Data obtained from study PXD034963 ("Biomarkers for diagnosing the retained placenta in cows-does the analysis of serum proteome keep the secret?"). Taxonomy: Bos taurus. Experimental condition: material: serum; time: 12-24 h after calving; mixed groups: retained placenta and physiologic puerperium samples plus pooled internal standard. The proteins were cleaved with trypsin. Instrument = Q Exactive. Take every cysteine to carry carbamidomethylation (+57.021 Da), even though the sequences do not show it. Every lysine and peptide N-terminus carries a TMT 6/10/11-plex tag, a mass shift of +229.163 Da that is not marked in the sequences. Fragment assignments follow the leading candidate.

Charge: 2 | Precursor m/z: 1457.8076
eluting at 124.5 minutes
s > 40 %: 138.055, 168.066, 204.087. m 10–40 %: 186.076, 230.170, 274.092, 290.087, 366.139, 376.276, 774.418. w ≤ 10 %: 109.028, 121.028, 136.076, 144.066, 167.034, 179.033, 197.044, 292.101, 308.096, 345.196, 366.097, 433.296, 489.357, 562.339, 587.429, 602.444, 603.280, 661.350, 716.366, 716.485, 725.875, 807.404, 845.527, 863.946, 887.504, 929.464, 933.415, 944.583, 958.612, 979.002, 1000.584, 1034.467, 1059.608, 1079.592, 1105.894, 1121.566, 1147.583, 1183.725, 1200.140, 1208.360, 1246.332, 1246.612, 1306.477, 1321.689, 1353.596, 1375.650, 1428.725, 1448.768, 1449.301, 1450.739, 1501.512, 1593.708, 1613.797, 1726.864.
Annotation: 376.276 -> y1; 489.357 -> y2; 602.444 -> y3; 716.485 -> y4; 845.527 -> y5; 958.612 -> y6; 587.429 -> b1; 944.583 -> b4; 1059.608 -> b5; 1321.689 -> b7; 1450.739 -> b8; 1613.797 -> b9; 807.404 -> b9^2; 1726.864 -> b10; 863.946 -> b10^2; 929.464 -> b11^2; 979.002 -> b12^2; 1449.301 -> parent-17^2; 136.076 -> immonium Y; 230.170 -> cleaved tag
Ranked matches: {"KLEDDFDEYIMVIENIIK": "99%"}
Modifications: only the fixed ones; Molecular formula: C125[13C]12H219N24[15N]3O39S; Precursor mass error: -0.4 ppm; Backbone bonds with an ion: 14 of 17; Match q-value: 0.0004; Protein: Complement C3 (C3, Q2UVX4); Location: 1551-1568; Observed mass: 2913.601 Da; Residues the ladder does not order: L2-D4, F6-D7